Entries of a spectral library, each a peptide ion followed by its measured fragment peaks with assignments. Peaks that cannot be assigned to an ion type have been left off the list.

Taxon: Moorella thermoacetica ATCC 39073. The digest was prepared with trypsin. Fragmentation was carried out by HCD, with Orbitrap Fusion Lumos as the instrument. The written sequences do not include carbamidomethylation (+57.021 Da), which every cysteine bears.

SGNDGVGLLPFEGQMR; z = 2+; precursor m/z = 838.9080
(175.119,13) (y1)
(230.076,6) (int(ND))
(287.098,3) (int(GND))
(356.121,3) (b4-H2O)
(374.127,5) (b4)
(413.141,4) (b5-H2O)
(414.126,6) (b5-NH3)
(431.153,3) (b5)
(491.239,14) (y4)
(512.209,3) (b6-H2O)
(513.194,4) (b6-NH3)
(559.248,3) (int(PFEGQ))
(569.230,5) (b7-H2O)
(570.217,3) (b7-NH3)
(620.282,3) (y5)
(682.317,3) (b8-H2O)
(683.301,4) (b8-NH3)
(767.359,3) (y6)
(847.379,8) (y7-NH3)
(864.404,100) (y7)
(977.488,37) (y8)
(1090.578,12) (y9)
(1130.559,3) (y10-NH3)
(1147.594,80) (y10)
(1246.654,8) (y11)
(1303.678,10) (y12)
(1418.695,3) (y13)
Confidence in the match: 99%

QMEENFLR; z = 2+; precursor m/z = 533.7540
(120.081,22) (immonium F)
(158.093,7) (y1-NH3)
(175.119,70) (y1)
(232.112,10) (a2)
(242.097,15) (b2-H2O)
(243.079,15) (b2-NH3)
(288.207,19) (y2)
(371.139,8) (b3-H2O)
(372.124,7) (b3-NH3)
(435.274,24) (y3)
(524.748,99) (p-H2O^2)
(549.315,46) (y4)
(660.345,12) (y5-H2O)
(678.358,52) (y5)
(762.279,8) (b6-NH3)
(789.390,20) (y6-H2O)
(807.400,100) (y6)
(938.442,22) (y7)
Confidence in the match: 99%